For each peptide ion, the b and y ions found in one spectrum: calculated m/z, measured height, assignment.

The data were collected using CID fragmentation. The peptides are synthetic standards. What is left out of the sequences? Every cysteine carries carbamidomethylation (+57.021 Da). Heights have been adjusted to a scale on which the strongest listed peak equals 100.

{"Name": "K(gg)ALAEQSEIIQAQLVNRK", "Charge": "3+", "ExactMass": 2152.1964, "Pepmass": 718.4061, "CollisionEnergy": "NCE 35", "mz_values": [920.518, 378.206, 863.976, 828.505, 699.907, 956.037, 956.564, 314.182, 427.266, 819.446, 763.936, 629.409, 498.303, 516.325, 755.405, 971.479, 1004.053, 486.243, 627.346, 757.468, 762.904, 842.437, 1084.563, 414.756, 417.257, 535.327, 542.785, 591.870, 599.327, 656.391, 663.357, 926.002, 1069.648, 303.214, 315.208, 478.785, 868.981, 1182.732], "intensity_values": [100, 88, 51, 24, 21, 18, 17, 10, 10, 10, 8, 6, 5, 5, 5, 5, 5, 4, 4, 4, 3, 3, 3, 2, 2, 2, 2, 2, 2, 2, 2, 2, 2, 1, 1, 1, 1, 1], "ann": ["y16 2+", "b6 2+", "y15 2+", "y7", "y12 2+", "y17 2+", "y8", "b2", "b3", "b14 2+", "y13 2+", "y5", "b4", "y4", "b6", "b8", "b17 2+", "b8 2+", "b5", "y6", "b13 2+", "b7", "b9", "y7 2+", "y3", "y9 2+", "b9 2+", "y10 2+", "b10 2+", "y11 2+", "b11 2+", "b16 2+", "y9", "y2", "y5 2+", "y8 2+", "b15 2+", "y10"]}

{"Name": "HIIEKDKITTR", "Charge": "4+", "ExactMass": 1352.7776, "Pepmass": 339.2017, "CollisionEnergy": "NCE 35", "mz_values": [330.857, 377.214, 432.751, 276.167, 326.531, 311.190, 431.261, 364.234, 251.150, 367.214, 287.843, 368.703, 406.247, 175.119, 245.653, 309.700, 490.298, 493.277, 393.896, 360.213, 495.783, 189.111, 489.293, 552.325, 247.142, 288.836, 618.393], "intensity_values": [100, 62, 45, 31, 27, 25, 21, 18, 16, 14, 12, 11, 11, 10, 10, 10, 10, 10, 8, 5, 4, 3, 3, 3, 2, 2, 1], "ann": ["y8 3+", "y3", "b7 2+", "y2", "b8 3+", "b5 2+", "y7 2+", "b3", "b2", "y6 2+", "y7 3+", "b6 2+", "y10 3+", "y1", "y4 2+", "y5 2+", "y4", "b4", "b10 3+", "b9 3+", "y8 2+", "y3 2+", "b8 2+", "y9 2+", "b4 2+", "b7 3+", "y5"]}

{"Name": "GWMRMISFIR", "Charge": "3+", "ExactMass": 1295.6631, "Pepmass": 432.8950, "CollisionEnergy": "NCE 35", "mz_values": [527.288, 522.303, 388.191, 244.108, 461.768, 261.655, 288.203, 331.649, 375.149, 662.290, 775.374, 318.197, 505.241, 531.250, 620.328, 175.119, 635.388, 218.139, 266.128, 383.718, 561.783], "intensity_values": [100, 90, 79, 29, 15, 8, 8, 6, 6, 6, 5, 4, 4, 4, 4, 3, 3, 2, 2, 2, 1], "ann": ["y8 2+", "y4", "b6 2+", "b2", "y7 2+", "y4 2+", "y2", "b5 2+", "b3", "b5", "b6", "y5 2+", "b8 2+", "b4", "y9 2+", "y1", "y5", "y3 2+", "b4 2+", "y6 2+", "b9 2+"]}

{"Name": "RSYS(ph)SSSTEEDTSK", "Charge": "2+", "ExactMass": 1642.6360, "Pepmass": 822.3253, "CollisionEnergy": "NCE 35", "mz_values": [1070.448, 335.193, 579.262, 1309.458, 450.219, 983.416, 896.384, 1194.431, 708.305, 1065.388, 1400.510, 749.272, 748.266, 1237.447, 809.352, 407.204, 744.275, 705.756, 1410.506, 234.145, 700.759, 244.140, 661.234, 533.198, 448.696, 597.719, 655.233, 936.346, 1487.542, 1497.538, 619.227], "intensity_values": [100, 76, 66, 60, 52, 38, 35, 30, 28, 20, 20, 18, 17, 15, 14, 11, 11, 9, 7, 6, 6, 4, 4, 3, 2, 2, 2, 2, 2, 2, 1], "ann": ["y10", "y3", "y5", "b11", "y4", "y9", "y8", "b10", "y6", "b9", "y12", "b13 2+", "b6", "y11", "y7", "b3", "y13 2+", "b12 2+", "b12", "y2", "y12 2+", "b2", "b5", "b9 2+", "y8 2+", "b10 2+", "b11 2+", "b8", "y13", "b13", "y11 2+"]}

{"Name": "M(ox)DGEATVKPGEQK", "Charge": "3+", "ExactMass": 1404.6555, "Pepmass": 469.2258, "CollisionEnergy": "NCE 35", "mz_values": [572.304, 630.282, 558.288, 443.753, 479.272, 275.171, 263.070, 279.648, 393.229, 621.218, 343.695, 543.793, 566.253, 720.287, 686.383], "intensity_values": [100, 83, 67, 61, 50, 22, 17, 17, 17, 17, 11, 11, 11, 11, 6], "ann": ["y11 2+", "b12 2+", "y5", "y8 2+", "y9 2+", "y2", "b2", "y5 2+", "y7 2+", "b6", "y6 2+", "y10 2+", "b11 2+", "b7", "y6"]}

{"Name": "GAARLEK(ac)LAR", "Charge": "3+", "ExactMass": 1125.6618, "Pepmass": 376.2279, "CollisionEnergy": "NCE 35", "mz_values": [499.809, 359.240, 384.722, 464.290, 246.156, 441.264, 129.066, 265.176, 529.346, 299.669, 175.119, 356.204, 598.331, 329.698, 386.240, 469.288, 476.782], "intensity_values": [100, 14, 13, 8, 7, 7, 6, 5, 5, 4, 2, 2, 2, 1, 1, 1, 1], "ann": ["y8 2+", "y3", "b7 2+", "y7 2+", "y2", "b8 2+", "b2", "y4 2+", "y4", "b6 2+", "y1", "b4", "b6", "y5 2+", "y6 2+", "b5", "b9 2+"]}

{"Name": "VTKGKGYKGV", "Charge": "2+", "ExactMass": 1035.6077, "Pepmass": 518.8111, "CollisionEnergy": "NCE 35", "mz_values": [431.761, 469.277, 418.753, 708.404, 460.272, 836.499, 734.420, 862.515, 201.123, 466.266, 303.203, 329.218, 386.240, 175.108, 571.356, 651.382, 937.547, 354.706, 523.287, 919.536], "intensity_values": [100, 100, 83, 52, 43, 22, 9, 9, 7, 7, 6, 6, 6, 4, 4, 4, 4, 2, 2, 2], "ann": ["b8 2+", "y9 2+", "y8 2+", "y7", "b9 2+", "y8", "b7", "b8", "b2", "y4", "y3", "b3", "b4", "y2", "b6", "y6", "y9", "y7 2+", "y5", "b9"]}

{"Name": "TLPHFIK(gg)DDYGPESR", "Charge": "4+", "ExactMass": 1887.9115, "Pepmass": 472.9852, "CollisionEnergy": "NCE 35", "mz_values": [558.934, 215.139, 244.627, 355.205, 488.246, 545.268, 591.301, 701.344], "intensity_values": [100, 6, 2, 2, 2, 2, 1, 1], "ann": ["y13 3+", "b2", "y4 2+", "b6 2+", "y4", "y5", "b9 2+", "b11 2+"]}

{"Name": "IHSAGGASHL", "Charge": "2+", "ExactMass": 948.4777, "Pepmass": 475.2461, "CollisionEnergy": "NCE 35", "mz_values": [466.241, 699.342, 251.150, 418.704, 409.219, 612.310, 233.624, 541.273, 338.182, 681.331, 269.161], "intensity_values": [100, 29, 19, 19, 17, 7, 6, 5, 4, 3, 1], "ann": ["b5", "y8", "b2", "y9 2+", "b4", "y7", "b5 2+", "y6", "b3", "b8", "y2"]}

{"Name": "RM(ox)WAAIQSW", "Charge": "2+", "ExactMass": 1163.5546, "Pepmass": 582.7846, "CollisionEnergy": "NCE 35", "mz_values": [873.440, 745.381, 292.129, 960.472, 205.097, 480.740, 420.188, 632.297, 533.272, 561.260, 604.309, 490.223, 437.224, 304.144, 675.346, 373.194, 861.425, 316.652], "intensity_values": [100, 83, 68, 52, 48, 44, 41, 35, 23, 20, 9, 8, 7, 5, 5, 4, 4, 1], "ann": ["b7", "b6", "y2", "b8", "y1", "b8 2+", "y3", "b5", "y4", "b4", "y5", "b3", "b7 2+", "b2", "y6", "b6 2+", "y7", "b5 2+"]}

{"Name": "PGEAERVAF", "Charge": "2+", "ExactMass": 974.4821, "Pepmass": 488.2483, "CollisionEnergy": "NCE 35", "mz_values": [405.709, 878.437, 692.373, 370.190, 821.415, 810.410, 284.124, 621.336, 320.656, 166.086, 739.373, 355.161, 155.081, 237.123, 640.305, 492.293, 311.171], "intensity_values": [100, 35, 32, 25, 22, 20, 19, 19, 15, 14, 13, 10, 9, 7, 7, 3, 2], "ann": ["b8 2+", "y8", "y6", "b7 2+", "y7", "b8", "b3", "y5", "b6 2+", "y1", "b7", "b4", "b2", "y2", "b6", "y4", "y5 2+"]}